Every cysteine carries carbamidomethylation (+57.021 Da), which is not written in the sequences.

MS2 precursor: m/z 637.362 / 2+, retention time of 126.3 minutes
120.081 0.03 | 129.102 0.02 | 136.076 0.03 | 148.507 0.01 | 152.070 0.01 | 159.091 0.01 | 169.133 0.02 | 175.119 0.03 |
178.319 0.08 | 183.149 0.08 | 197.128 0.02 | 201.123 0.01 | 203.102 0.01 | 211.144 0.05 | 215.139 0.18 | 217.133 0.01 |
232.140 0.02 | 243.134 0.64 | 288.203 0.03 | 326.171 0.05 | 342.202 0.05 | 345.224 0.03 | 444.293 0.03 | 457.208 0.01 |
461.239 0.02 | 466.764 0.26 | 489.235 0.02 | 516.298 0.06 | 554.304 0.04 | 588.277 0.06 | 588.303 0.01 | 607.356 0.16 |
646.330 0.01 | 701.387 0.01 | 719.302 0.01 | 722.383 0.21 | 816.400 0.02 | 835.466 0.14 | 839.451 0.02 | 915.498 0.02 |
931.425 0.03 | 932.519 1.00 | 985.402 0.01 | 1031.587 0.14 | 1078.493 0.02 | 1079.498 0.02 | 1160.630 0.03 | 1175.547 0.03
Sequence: LEVPLDYVLGR (high, 99%)
Modifications: none | Chemical formula: C59H96N14O17 | Intensity explained: 86% | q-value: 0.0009 | Peptide ends: one end was not made by the enzyme | Stretches of unproven order: none
Fragment annotation:
175.12: y1
232.14: y2
345.22: y3
444.29: y4
607.36: y5
722.38: y6
835.47: y7
932.52: y8
466.76: y8²⁺
1031.59: y9
516.30: y9²⁺
1160.63: y10
243.13: b2
342.20: b3
915.50: y8-NH3
215.14: a2
169.13: internal-VP-CO
183.15: internal-PL-CO
197.13: internal-VP
211.14: internal-PL
326.17: internal-EVP
489.24: internal-PLDY
588.30: internal-PLDYV
701.39: internal-PLDYVL
136.08: immonium Y

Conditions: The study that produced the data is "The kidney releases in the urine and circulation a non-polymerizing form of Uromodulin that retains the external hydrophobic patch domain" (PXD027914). The study asks whether a non-polymerizing form of uromodulin that keeps the external hydrophobic patch (THP+EHP) exists in urine and serum. Uromodulin was immunoprecipitated from human urine (after removing polymerizing THP) or from serum and digested with trypsin or chymotrypsin to map its C terminus by LC-MS/MS with different fragmentation modes. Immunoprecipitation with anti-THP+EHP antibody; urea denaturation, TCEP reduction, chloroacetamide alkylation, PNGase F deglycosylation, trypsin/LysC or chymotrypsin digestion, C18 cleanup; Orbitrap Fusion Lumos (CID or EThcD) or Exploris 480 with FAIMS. For digestion, trypsin was used. Fragmentation was carried out by HCD.